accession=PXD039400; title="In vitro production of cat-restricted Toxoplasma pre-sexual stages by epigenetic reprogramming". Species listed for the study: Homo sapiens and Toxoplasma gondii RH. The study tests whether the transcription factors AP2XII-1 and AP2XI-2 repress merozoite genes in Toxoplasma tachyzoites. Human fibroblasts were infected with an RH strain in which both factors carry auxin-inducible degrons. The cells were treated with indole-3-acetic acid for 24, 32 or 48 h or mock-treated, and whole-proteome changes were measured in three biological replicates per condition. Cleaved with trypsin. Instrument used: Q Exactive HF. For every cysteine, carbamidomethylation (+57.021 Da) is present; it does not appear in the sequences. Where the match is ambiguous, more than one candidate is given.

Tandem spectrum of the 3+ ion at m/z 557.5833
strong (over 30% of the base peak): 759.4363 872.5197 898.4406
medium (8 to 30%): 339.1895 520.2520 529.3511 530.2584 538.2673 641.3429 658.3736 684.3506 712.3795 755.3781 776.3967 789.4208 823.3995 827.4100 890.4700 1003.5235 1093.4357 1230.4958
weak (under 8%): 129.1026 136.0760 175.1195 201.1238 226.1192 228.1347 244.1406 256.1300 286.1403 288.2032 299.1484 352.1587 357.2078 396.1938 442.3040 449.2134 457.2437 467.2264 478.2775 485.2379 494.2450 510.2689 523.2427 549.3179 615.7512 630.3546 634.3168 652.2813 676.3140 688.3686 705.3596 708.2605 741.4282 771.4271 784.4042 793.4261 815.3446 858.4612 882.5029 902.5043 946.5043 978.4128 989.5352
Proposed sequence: VNNIHDYYEMNMK (90%)
Molecular formula: C72H107N19O23S2
Theoretical neutral mass: 1669.7229 Da
Error: +3.1 ppm
Bonds covered: 6 of 12
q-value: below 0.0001
Source protein: Translation initiation factor eIF2B subunit gamma (BN1205_038040, A0A125YNU4)
Residues: 387-399
Fragment ions: 129.1026 -> y1-H2O, 136.0760 -> imm Y, 523.2427 -> y4, 615.7512 -> y9++, 652.2813 -> y5, 815.3446 -> y6, 978.4128 -> y7, 1093.4357 -> y8, 1230.4958 -> y9
Probably co-isolated: SEADAYVFGR, charge 2, m/z 557.76; its peaks: 175.1195 -> y1, 478.2775 -> y4, 641.3429 -> y5, 712.3795 -> y6, 827.4100 -> y7, 898.4406 -> y8